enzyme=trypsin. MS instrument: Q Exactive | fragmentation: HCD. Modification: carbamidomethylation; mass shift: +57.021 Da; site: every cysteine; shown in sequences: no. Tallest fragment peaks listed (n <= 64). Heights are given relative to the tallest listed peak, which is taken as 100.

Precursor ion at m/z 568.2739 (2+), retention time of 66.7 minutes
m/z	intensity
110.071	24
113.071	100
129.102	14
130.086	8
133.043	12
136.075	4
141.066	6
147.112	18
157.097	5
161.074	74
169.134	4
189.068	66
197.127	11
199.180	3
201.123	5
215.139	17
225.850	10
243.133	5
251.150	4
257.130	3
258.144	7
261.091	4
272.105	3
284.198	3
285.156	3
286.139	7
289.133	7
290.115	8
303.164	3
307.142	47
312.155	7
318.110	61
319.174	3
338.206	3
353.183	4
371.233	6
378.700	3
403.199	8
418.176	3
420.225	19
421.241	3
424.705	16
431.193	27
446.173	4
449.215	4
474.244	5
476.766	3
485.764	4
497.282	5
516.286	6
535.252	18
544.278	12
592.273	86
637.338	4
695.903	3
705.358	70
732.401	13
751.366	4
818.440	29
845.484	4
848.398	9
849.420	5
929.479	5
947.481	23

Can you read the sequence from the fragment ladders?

The precursor is at m/z 568.2739, its charge is 2+, and its neutral mass is 1134.533 Da.

y series, C-terminal end first, starting from the mass of water plus a proton (19.018):
y1 147.112: +128.094 = K
y2 307.142: +160.030 = C(+57.02)
y3 420.225: +113.083 = L/I
y4 535.252: +115.027 = possibly D
y5 592.273: +57.021 = G
y6 705.358: +113.085 = L/I
y7 818.440: +113.082 = L/I
y8 947.481: +129.041 = E
The whole peptide (MH+) lies 188.06 above the last y ion, matching tentatively G + M, order unknown

Here is the b series, read from the N-terminus and starting from a proton (1.007):
b2 189.068: +188.061 = tentatively G + M, or S + T, order unknown
b3 318.110: +129.042 = E
b4 431.193: +113.083 = L/I
b5 544.278: +113.085 = L/I

The steps fix [188.061]ELLG[115.027]LCK, where a mass stands for residues that they leave open. I and L are not distinguished.

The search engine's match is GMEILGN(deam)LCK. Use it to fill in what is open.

188.061: GM, 188.062 by calculation
115.027: N(deam), 115.027 by calculation
The whole peptide comes to 1134.541 Da, against 1134.533 measured.

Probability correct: 99%
Annotation: y1-H2O+ at 129.102 | y1-NH3+ at 130.086 | C(cam) immonium at 133.043 | y1+ at 147.112 | a2+ at 161.074 | b2+ at 189.068 | internal EI-CO at 215.139 | internal EI at 243.133 | internal ME at 261.091 | internal ILG at 284.198 | internal LGN(deam) at 286.139 | y2-H2O+ at 289.133 | a3+ at 290.115 | y2+ at 307.142 | b3+ at 318.110 | y6++ at 353.183 | y3-NH3+ at 403.199 | y3+ at 420.225 | b4+ at 431.193 | y8++ at 474.244 | a5+ at 516.286 | y4+ at 535.252 | b5+ at 544.278 | y5+ at 592.273 | y6+ at 705.358 | y7+ at 818.440 | y8-H2O+ at 929.479 | y8+ at 947.481